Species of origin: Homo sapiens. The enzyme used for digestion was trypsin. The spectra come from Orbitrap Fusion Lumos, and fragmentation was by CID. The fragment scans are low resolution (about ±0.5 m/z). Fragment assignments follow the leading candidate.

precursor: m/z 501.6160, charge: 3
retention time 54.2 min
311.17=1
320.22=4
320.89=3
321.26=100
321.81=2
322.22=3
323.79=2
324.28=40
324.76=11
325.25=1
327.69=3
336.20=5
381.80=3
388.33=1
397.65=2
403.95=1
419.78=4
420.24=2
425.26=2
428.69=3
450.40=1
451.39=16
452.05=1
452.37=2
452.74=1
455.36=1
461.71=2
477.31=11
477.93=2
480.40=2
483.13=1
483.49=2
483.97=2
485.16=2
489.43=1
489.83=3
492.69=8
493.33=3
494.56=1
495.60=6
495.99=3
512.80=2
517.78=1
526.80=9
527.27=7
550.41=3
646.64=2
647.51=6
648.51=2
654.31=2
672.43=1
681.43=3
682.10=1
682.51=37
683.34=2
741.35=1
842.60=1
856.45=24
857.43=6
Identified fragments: 324.28 [y3^2], 856.45 [b5], 451.39 [y1], 477.31 [b6^2], 526.80 [b7^2], 857.43 [b5+i], 647.51 [y3], 381.80 [y4^2], 550.41 [y2], 489.83 [y6^2], 648.51 [y3+i]
Sequence: (+304.21)-GYESDPVK(+304.21) (very strong)
Elemental formula: C55[13C]14H109N11[15N]4O21
Calculated mass: 1501.8274 Da
Precursor mass error: -0.8 ppm
Matched intensity: 33%
Bonds covered: 5 of 7
From protein: DNA topoisomerase 2-beta (TOP2B, Q02880)
Observed mass: 1501.826 Da
Residues whose order the peaks leave open: G1-Y2, E3-S4